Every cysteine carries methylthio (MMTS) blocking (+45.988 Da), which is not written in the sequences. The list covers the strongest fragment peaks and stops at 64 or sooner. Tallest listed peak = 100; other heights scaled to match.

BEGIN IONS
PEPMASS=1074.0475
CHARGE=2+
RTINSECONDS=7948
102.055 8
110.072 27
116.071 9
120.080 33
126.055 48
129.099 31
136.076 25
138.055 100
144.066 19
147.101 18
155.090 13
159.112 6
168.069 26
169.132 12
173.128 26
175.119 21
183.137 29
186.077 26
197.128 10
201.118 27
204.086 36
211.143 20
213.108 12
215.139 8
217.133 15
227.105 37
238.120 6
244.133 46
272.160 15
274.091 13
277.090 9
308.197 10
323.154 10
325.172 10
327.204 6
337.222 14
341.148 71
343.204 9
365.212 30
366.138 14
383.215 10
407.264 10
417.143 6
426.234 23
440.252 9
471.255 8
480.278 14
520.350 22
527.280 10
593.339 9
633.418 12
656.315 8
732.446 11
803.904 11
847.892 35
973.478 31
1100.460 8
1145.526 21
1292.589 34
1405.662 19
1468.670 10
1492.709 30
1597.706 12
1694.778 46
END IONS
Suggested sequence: SLAAQALSIFGDHQDIYAAR
Confidence: near certain, 99%
Modifications: none
Theoretical neutral mass: 2146.0807 Da
Mass error: -0.1 ppm
Share of listed intensity explained: 23%
Stretches of unproven order: S1-A3, A6-L7, G11-D12, H13-D15, I16-A19
Interpreted peaks:
110.072 → imm. H
120.080 → imm. F
136.076 → imm. Y
173.128 → a2
175.119 → y1
272.160 → b3
343.204 → b4
471.255 → b5
593.339 → y5
973.478 → y8
1145.526 → y10
1292.589 → y11
1405.662 → y12
1492.709 → y13

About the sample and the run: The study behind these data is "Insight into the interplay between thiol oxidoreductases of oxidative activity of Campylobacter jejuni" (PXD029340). Sample from Campylobacter jejuni subsp. jejuni 81116. Recorded for this sample: strain: 81116; genome: CP000814; material: cells; extract: periplasmic proteins (osmotic shock, TCA precipitation); medium: BHI with 5% fetal bovine serum; time: 16-18 h; setting: microaerobic, 37 °C. Digestion was done with trypsin. MS/MS acquired on Q Exactive.